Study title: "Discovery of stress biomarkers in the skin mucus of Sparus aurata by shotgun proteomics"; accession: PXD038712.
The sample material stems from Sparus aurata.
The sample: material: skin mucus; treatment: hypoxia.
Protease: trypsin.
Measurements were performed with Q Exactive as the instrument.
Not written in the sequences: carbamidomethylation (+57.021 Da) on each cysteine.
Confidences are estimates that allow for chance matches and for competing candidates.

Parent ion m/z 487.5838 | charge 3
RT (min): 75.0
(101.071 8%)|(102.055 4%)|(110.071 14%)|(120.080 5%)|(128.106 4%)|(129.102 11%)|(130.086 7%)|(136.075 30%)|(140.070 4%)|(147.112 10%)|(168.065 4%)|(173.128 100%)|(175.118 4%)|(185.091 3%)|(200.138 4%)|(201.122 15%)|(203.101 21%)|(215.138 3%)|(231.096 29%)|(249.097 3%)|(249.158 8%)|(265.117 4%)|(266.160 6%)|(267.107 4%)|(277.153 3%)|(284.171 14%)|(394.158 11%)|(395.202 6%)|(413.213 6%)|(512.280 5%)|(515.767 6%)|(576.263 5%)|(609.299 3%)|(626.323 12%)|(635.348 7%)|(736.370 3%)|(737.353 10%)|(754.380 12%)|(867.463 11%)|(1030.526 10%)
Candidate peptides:
1) SLTEYLQNVEHK	confident
Chemical formula: C64H101N17O22
Error: -0.8 ppm
Matched intensity: 91%
Bond coverage: 9 of 11
Taxon: Sparus aurata
Neutral mass: 1459.730 Da
Stretches of unproven order: S1-L2, T3-E4
Peak annotations: 101.071: imm. Q; 102.055: imm. E; 110.071: imm. H; 129.102: y1-H2O+; 130.086: y1-NH3+; 136.075: imm. Y; 147.112: y1+; 173.128: a2+; 201.122: b2+; 203.101: internal TE-CO; 215.138: internal LT; 231.096: internal TE; 249.097: internal EH-H2O; 249.158: internal YL-CO; 266.160: y2-H2O+; 267.107: internal EH; 277.153: internal YL; 284.171: y2+; 394.158: internal TEY; 395.202: y3-H2O+; 413.213: y3+; 512.280: y4+; 515.767: y8++; 576.263: b5-H2O+; 609.299: y5-NH3+; 626.323: y5+; 736.370: y6-H2O+; 737.353: y6-NH3+; 754.380: y6+; 867.463: y7+; 1030.526: y8+